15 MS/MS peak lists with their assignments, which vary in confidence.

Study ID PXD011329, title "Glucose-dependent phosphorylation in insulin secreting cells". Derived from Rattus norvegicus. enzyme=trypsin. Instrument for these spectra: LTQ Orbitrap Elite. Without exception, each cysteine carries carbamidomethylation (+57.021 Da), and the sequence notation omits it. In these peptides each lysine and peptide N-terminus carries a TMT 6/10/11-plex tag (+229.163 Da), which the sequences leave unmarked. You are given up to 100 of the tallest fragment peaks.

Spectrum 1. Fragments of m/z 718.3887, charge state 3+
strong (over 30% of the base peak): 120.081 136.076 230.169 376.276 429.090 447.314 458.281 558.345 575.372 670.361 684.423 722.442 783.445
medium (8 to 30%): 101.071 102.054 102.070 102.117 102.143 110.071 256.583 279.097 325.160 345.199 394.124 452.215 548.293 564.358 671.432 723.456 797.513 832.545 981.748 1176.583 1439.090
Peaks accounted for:
101.071  immonium Q
120.081  immonium F
136.076  immonium Y
230.169  whole tag
279.097  int(YD)
345.199  b1
376.276  y1
394.124  int(YDD)
447.314  y2
458.281  b2
558.345  y3-NH3
575.372  y3
670.361  b4
722.442  y4
783.445  b5
Peptide: DIPDLYDDAAIFQAK
Certainty: very high, 99%
Error: -0.7 ppm | Stretches of unproven order: P3-D4, Y6-I11

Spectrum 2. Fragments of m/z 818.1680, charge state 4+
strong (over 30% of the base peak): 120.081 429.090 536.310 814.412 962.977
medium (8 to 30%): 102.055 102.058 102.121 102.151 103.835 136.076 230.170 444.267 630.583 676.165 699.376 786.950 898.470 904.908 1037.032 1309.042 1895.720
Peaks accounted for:
102.055  immonium E
120.081  immonium F
136.076  immonium Y
230.170  whole tag
444.267  b2
536.310  y2
699.376  y3
814.412  y4
898.470  b14^2
962.977  b15^2
Peptide: VDAYDRPELSLGSYEFLATVDYCK
Certainty: high, 90%
Error: +1.9 ppm | Stretches of unproven order: V1-D2, A3-Y14, F16-V20, C23-K24

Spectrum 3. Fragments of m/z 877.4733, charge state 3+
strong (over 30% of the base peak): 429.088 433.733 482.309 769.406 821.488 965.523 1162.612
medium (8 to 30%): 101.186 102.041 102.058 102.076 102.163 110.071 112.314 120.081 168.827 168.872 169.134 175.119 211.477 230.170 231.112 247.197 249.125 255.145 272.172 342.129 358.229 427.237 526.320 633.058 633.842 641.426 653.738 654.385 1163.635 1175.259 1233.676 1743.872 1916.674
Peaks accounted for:
120.081  immonium F
175.119  y1
230.170  whole tag
231.112  int(FT-H2O)
249.125  int(FT)
255.145  y2-NH3
272.172  y2
342.129  int(PED)
358.229  b2
482.309  y4
526.320  b4
769.406  b6
821.488  y7
965.523  b8
1162.612  y10
Peptide: GAPAQDPVFTALAPEDPLEPLPR
Certainty: high, 90%
Error: +1.0 ppm | Stretches of unproven order: G1-A2, P3-A4, Q5-D6, P7-V8, F9-A13, P14-D16, P17-E19, P20-L21

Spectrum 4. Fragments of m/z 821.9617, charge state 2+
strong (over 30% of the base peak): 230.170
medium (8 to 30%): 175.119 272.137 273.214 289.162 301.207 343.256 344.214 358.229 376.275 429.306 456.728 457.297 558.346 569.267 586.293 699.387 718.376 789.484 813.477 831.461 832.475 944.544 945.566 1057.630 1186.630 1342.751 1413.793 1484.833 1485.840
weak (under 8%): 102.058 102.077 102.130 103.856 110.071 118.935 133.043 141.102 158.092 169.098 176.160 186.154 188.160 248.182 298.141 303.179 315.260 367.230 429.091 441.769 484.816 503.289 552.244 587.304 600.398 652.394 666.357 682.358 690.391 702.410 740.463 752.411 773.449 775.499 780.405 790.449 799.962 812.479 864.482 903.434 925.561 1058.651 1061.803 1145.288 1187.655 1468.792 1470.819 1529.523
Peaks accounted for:
133.043  immonium C(cam)
141.102  int(PA-CO)
158.092  y1-NH3
169.098  int(PA)
175.119  y1
230.170  whole tag
272.137  y2-NH3
273.214  a1
289.162  y2
298.141  int(PAE)
301.207  b1
358.229  b2
429.306  a3
457.297  b3
558.346  b4
569.267  y5-NH3
586.293  y5
682.358  y6-NH3
718.376  b5
831.461  b6
944.544  b7
1057.630  b8
1186.630  y10
1468.792  b12
Peptide: AGVTCIILPAENR
Certainty: very high, 99%
Error: +0.8 ppm | Stretches of unproven order: P9-E11

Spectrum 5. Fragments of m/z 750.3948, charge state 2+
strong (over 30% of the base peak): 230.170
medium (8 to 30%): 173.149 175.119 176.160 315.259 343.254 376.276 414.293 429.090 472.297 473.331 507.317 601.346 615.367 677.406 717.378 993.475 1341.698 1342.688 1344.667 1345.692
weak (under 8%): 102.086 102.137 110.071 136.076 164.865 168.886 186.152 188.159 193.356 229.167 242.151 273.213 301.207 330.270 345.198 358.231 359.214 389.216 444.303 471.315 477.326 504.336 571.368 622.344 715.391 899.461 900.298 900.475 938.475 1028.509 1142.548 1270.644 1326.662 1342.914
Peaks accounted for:
136.076  immonium Y
230.170  whole tag
315.259  a1
343.254  b1
376.276  y1
444.303  a2
472.297  b2
507.317  y2
601.346  b3
622.344  y3
715.391  b4
899.461  y5
993.475  b6
1028.509  y6
Peptide: LEENYDMK
Certainty: very high, 99%
Error: +0.5 ppm | Stretches of unproven order: none

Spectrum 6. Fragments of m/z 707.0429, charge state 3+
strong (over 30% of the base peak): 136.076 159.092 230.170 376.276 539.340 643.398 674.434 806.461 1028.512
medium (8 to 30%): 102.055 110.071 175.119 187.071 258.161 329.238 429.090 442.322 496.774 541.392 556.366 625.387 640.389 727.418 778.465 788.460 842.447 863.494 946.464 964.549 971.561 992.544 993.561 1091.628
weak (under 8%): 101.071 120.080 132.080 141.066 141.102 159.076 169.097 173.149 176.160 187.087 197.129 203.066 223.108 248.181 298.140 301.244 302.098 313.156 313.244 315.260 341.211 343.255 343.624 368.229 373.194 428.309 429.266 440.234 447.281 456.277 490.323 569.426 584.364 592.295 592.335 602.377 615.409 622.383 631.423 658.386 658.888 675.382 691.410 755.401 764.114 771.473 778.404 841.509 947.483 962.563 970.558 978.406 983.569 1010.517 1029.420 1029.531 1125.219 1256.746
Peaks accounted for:
102.055  immonium E
136.076  immonium Y
159.076  int(GE-CO)
159.092  immonium W
187.071  int(GE)
203.066  int(DS)
230.170  whole tag
301.244  a1
302.098  int(GED)
329.238  b1
376.276  y1
442.322  b2
539.340  y2
556.366  b3
625.387  b4-H2O
640.389  y3
643.398  b4
727.418  y4
778.465  a5
806.461  b5
842.447  y5
964.549  a6
992.544  b6
1028.512  y7
Peptide: VLNSYWVGEDSTYK
Certainty: very high, 99%
Error: +1.4 ppm | Stretches of unproven order: G8-E9

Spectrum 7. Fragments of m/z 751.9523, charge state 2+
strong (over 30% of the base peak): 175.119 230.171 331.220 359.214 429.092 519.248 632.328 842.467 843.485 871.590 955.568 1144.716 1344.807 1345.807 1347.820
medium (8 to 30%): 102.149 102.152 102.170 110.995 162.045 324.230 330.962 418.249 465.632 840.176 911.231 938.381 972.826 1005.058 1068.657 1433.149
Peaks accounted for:
175.119  y1
230.171  whole tag
324.230  int(LPL)
331.220  y5^2
359.214  b1
418.249  y3-NH3
519.248  b2
632.328  b3
842.467  b5
871.590  y7
Peptide: ECLPLIIFLR
Certainty: very high, 99%
Error: +0.5 ppm | Stretches of unproven order: P4-L5, I6-L9

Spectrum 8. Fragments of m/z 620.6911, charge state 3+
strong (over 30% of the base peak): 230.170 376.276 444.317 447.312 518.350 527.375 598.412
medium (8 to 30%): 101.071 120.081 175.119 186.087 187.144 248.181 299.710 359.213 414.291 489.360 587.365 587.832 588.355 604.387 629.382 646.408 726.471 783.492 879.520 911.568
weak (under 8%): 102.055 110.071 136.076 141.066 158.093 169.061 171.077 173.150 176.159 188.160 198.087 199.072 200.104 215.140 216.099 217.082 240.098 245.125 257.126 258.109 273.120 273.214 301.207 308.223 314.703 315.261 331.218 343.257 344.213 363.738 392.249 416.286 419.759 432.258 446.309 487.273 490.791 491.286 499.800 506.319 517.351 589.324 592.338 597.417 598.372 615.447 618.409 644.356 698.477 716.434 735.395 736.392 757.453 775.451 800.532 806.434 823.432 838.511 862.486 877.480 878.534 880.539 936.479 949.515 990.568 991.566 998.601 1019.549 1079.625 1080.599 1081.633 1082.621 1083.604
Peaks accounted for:
101.071  immonium Q
102.055  immonium E
230.170  whole tag
257.126  int(AQG)
273.120  int(GQS)
273.214  a1
301.207  b1
376.276  y1
414.291  b2
447.312  y2
518.350  y3
527.375  b3
598.412  b4
629.382  y4-NH3
646.408  y4
698.477  a5
726.471  b5
775.451  y5
783.492  b6
862.486  y6
949.515  y7
Peptide: ALLAQGQSSEQAAK
Certainty: very high, 99%
Error: -0.2 ppm | Stretches of unproven order: none

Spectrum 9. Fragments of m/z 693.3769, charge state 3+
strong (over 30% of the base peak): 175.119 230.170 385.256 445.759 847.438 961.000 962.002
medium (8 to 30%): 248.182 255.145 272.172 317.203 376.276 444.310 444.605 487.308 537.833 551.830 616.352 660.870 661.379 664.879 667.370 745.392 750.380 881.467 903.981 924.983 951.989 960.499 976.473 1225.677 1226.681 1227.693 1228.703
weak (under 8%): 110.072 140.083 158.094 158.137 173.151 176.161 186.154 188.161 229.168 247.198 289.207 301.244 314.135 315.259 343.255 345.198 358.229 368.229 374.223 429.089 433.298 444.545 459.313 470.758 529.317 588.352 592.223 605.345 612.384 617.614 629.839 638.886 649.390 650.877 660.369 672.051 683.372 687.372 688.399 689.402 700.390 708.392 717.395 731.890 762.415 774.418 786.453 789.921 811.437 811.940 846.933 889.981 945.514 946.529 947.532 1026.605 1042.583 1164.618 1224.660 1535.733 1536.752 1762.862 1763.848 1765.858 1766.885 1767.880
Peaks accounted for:
158.094  y1-NH3
175.119  y1
230.170  whole tag
255.145  y2-NH3
272.172  y2
289.207  a1
314.135  int(PES)
317.203  b1
368.229  y3-NH3
374.223  b2
385.256  y3
459.313  a3
487.308  b3
551.830  b6^2
588.352  a4
592.223  int(PESYD)
616.352  b4
664.879  b8^2
667.370  y9^2
687.372  precursor-H2O^3
708.392  b9^2
717.395  a5
731.890  y10^2
745.392  b5
750.380  y6
789.921  b10^2
847.438  b11^2
881.467  y13^2
903.981  b12^2
976.473  y8
Peptide: SGLEEKPESYDIPR
Certainty: very high, 99%
Error: -0.4 ppm | Stretches of unproven order: P7-E8

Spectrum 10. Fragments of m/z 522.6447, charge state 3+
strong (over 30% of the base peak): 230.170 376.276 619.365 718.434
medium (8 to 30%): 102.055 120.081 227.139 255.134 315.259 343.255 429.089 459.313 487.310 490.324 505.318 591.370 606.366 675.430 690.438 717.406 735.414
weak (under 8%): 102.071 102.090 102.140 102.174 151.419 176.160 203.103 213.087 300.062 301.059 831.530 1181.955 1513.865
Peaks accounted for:
102.055  immonium E
120.081  immonium F
230.170  whole tag
315.259  a1
343.255  b1
376.276  y1
487.310  y2-H2O
490.324  b2
505.318  y2
591.370  a3
606.366  y3
619.365  b3
690.438  a4
717.406  y4-H2O
718.434  b4
735.414  y4
Peptide: LFEVIETEK
Certainty: very high, 99%
Error: +0.3 ppm | Stretches of unproven order: none

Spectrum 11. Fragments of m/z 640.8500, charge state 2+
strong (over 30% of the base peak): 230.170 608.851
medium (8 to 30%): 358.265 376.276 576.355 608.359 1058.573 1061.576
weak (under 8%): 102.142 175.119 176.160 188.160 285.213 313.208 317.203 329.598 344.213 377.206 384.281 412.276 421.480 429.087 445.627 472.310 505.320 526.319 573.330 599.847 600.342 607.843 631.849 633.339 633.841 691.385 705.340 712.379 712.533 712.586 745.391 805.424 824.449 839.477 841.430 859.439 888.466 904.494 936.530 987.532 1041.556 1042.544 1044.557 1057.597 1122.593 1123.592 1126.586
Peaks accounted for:
230.170  whole tag
358.265  y1-H2O
376.276  y1
377.206  b1
412.276  b2-CH4SO
505.320  y2
526.319  b3-CH4SO
576.355  y3
608.851  precursor-CH4SO^2
631.849  precursor-H2O^2
691.385  y4
705.340  b4
712.379  b5-CH4SO
805.424  y5
841.430  b6-CH4SO
904.494  y6
Peptide: M[+15.9949]VNDAEK
Certainty: high, 90%
Error: +0.5 ppm | Stretches of unproven order: none

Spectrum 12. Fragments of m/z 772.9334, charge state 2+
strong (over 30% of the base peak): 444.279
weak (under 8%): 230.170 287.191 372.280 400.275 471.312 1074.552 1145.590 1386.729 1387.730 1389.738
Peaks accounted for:
230.170  whole tag
287.191  b1
372.280  a2
400.275  b2
471.312  b3
1074.552  y12
1145.590  y13
Peptide: GLAPAGATAVSTGSR
Certainty: low, 60%
Also possible: none of these [low, 40%]

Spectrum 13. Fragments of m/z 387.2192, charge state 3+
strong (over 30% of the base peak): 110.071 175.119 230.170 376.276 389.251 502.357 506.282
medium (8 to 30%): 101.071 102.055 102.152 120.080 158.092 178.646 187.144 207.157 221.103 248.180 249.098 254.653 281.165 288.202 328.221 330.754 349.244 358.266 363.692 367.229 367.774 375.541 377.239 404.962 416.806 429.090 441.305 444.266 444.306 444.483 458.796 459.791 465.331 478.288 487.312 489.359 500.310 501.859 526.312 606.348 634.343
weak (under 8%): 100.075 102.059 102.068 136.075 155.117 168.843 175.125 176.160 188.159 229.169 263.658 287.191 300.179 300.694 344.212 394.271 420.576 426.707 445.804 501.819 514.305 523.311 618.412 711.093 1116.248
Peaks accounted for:
101.071  immonium Q
102.055  immonium E
110.071  immonium H
120.080  immonium F
158.092  y1-NH3
175.119  y1
230.170  whole tag
254.653  y4-H2O^2
263.658  y4^2
288.202  y2
349.244  a1
377.239  b1
389.251  y3
478.288  a2
506.282  b2
526.312  y4
606.348  a3
634.343  b3
Peptide: FEQHTIR
Certainty: very high, 99%
Error: +0.8 ppm | Stretches of unproven order: none

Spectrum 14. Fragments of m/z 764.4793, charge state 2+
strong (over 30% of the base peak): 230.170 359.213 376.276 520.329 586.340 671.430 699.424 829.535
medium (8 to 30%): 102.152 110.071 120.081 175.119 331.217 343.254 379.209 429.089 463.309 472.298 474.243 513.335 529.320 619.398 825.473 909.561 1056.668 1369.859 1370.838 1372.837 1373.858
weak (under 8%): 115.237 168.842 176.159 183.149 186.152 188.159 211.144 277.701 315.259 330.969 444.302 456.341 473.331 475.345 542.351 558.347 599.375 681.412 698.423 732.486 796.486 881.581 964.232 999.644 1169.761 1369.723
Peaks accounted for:
183.149  int(IP-CO)
211.144  int(IP)
230.170  whole tag
331.217  a1
359.213  b1
376.276  y1
444.302  a2
463.309  y2
472.298  b2
520.329  y3
529.320  b3
558.347  a4
586.340  b4
619.398  y4
671.430  a5
681.412  b5-H2O
699.424  b5
732.486  y5
829.535  y6
909.561  b7
999.644  y8
1056.668  y9
Peptide: ELGGIPIVGSK
Certainty: very high, 99%
Error: +0.2 ppm | Stretches of unproven order: none

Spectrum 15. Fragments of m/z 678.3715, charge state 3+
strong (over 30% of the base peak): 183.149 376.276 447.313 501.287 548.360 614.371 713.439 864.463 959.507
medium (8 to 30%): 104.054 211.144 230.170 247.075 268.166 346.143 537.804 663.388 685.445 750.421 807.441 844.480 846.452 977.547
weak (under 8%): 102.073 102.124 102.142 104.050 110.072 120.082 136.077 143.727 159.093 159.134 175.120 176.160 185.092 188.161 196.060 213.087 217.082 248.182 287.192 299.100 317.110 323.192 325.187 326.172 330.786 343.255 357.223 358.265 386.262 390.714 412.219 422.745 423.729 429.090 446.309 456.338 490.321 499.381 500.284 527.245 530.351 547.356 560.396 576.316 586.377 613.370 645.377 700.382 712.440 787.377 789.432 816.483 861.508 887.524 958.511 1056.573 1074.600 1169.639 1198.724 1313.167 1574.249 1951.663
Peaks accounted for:
104.054  immonium M
183.149  int(PL-CO)
185.092  int(DP-CO)
211.144  int(PL)
213.087  int(DP)
217.082  int(DT)
230.170  whole tag
247.075  int(MD)
268.166  int(PLG)
287.192  b1
317.110  int(GGSD)
323.192  y4-H2O^2
325.187  int(PLGG)
326.172  int(DPL)
346.143  int(VMD)
358.265  a2
376.276  y1
386.262  b2
412.219  int(PLGGS)
423.729  y7-H2O^2
447.313  y2
501.287  b3
527.245  int(PLGGSD)
530.351  y3-H2O
537.804  y9^2
548.360  y3
586.377  a4
614.371  b4
645.377  y4-H2O
663.388  y4
685.445  a5
713.439  b5
750.421  y5
789.432  y6-H2O
807.441  y6
816.483  a6
844.480  b6
846.452  y7-H2O
864.463  y7
959.507  b7
977.547  y8
1074.600  y9
1169.639  b9
Peptide: GVDIVMDPLGGSDTAK
Certainty: very high, 99%
Error: +0.5 ppm | Stretches of unproven order: none